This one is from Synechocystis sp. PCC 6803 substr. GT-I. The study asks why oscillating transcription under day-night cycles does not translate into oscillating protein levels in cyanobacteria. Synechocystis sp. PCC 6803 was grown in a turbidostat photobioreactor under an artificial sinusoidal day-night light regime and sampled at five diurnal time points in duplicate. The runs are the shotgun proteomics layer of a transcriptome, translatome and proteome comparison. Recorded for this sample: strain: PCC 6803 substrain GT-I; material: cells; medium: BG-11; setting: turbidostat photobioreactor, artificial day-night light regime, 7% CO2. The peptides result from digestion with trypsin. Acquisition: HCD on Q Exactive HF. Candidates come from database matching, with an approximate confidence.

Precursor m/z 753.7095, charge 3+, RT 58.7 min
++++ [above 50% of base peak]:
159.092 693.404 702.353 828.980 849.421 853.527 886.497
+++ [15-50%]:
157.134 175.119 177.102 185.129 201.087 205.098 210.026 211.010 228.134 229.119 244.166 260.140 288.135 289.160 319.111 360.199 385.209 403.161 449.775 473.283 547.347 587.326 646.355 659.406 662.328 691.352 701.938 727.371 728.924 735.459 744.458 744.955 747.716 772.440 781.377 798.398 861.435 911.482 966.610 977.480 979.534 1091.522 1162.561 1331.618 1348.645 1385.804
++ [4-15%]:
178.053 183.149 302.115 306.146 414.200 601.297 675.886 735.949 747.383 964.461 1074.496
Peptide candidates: {"IAAELDNAIWANQFDNLANR": "firm"}
Calculated monoisotopic mass: 2258.1080 Da
Cleavages seen: 14 of 19
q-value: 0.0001
From protein: cysteine synthase (cysM, P72662)
Position in protein: 134-153
Organism: Synechocystis sp.
Measured neutral mass: 2258.107 Da
Stretches of unproven order: I1-A2, A3-E4, L5-A8
Identified fragments:
157.134 → a2
159.092 → imm W
175.119 → y1
185.129 → b2
201.087 → internal AE
228.134 → internal NL
229.119 → internal LD
289.160 → y2
360.199 → y3
385.209 → b4
414.200 → internal LDNA
473.283 → y4
587.326 → y5
702.353 → y6
781.377 → b8-NH3
798.398 → b8
849.421 → y7
911.482 → b9
977.480 → y8
1074.496 → y9-NH3
1091.522 → y9
1162.561 → y10
1331.618 → y11-NH3
1348.645 → y11